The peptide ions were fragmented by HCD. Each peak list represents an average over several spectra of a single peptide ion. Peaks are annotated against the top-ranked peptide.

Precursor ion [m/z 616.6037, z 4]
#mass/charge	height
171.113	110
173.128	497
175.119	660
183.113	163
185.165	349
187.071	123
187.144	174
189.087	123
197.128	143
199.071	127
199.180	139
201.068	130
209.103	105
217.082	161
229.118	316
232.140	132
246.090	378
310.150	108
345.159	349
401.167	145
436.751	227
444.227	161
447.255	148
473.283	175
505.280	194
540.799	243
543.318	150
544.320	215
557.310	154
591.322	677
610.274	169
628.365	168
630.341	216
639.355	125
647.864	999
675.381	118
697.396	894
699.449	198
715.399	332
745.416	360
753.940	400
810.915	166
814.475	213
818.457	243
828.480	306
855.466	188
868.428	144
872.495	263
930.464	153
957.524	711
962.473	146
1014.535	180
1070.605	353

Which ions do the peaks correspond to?
175.12 (y1 +R); 872.50 (y7); 436.75 (y7++); 505.28 (y8++ +H); 540.80 (y9++ +A); 591.32 (y10++ +T); 647.86 (y11++ +L); 697.40 (y12++ +V); 753.94 (y13++ +L); 818.46 (y14++ +E); 628.37 (b6); 715.40 (b7 +S); 828.48 (b8 +L); 957.52 (b9 +E); 1070.61 (b10 +L); 855.47 (y7-NH3); 639.36 (y11-NH3++); 183.11 (b2-NH3); 171.11 (int. AV); 189.09 (int. ES-CO); 199.07 (int. ES-H2O); 209.10 (int. AH); 217.08 (int. ES); 229.12 (int. VE); 310.15 (int. TAH)

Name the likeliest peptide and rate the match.
KAVESLSLELVLTAHPTEITRR
P(correct): 0.99

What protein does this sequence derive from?
Phosphoenolpyruvate carboxylase (ppc, P00864), residues 124 to 145.

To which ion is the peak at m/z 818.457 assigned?
m/z 818.457 represents y14++, namely the last 14 residues (ELVLTAHPTEITRR), charge 2+.

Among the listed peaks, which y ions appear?
y1, y7, y8, y9, y10, y11, y12, y13 and y14.

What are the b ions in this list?
b6, b7, b8, b9 and b10.